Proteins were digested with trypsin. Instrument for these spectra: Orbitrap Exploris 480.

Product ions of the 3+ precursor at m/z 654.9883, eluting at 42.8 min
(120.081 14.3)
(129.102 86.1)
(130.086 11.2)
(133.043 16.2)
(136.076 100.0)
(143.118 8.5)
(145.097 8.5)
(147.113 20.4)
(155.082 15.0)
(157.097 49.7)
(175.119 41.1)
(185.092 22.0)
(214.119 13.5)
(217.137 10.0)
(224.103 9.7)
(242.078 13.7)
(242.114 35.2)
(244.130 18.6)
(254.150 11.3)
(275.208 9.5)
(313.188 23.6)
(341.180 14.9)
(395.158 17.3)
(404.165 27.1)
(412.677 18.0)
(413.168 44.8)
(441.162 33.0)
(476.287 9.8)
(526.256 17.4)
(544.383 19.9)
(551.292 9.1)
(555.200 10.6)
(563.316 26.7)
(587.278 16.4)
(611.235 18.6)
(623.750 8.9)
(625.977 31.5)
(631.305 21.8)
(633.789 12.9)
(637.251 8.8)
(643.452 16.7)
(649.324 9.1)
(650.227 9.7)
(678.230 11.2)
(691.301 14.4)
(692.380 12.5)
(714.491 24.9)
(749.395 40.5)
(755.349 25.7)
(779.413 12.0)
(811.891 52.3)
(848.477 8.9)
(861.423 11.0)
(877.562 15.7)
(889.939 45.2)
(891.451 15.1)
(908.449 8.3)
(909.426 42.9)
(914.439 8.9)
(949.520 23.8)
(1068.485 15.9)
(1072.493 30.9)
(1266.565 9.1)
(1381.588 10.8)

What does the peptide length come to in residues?
Residue count: 17.

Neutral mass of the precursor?
Neutral mass = 3 × (m/z − 1.00728) = 1961.943 Da.

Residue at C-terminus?
Arginine, R.

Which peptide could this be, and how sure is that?
SPGVLKDGHYC(cam)WSSTLR (high)

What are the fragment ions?
175.119 = y_1+; 476.287 = y_4+; 563.316 = y_5+; 749.395 = y_6+; 909.426 = y_7+; 1072.493 = y_8+; 1266.565 = y_10+; 633.789 = y_10++; 1381.588 = y_11+; 691.301 = y_11++; 755.349 = y_12++; 811.891 = y_13++; 861.423 = y_14++; 889.939 = y_15++; 625.977 = y_16+++; 185.092 = b_2+; 242.114 = b_3+; 341.180 = b_4+; 224.103 = b_3-H2O+; 157.097 = a_2+; 214.119 = a_3+; 313.188 = a_4+; 155.082 = internal PG; 244.130 = internal KD; 254.150 = internal PGV; 133.043 = imm. C(cam); 136.076 = imm. Y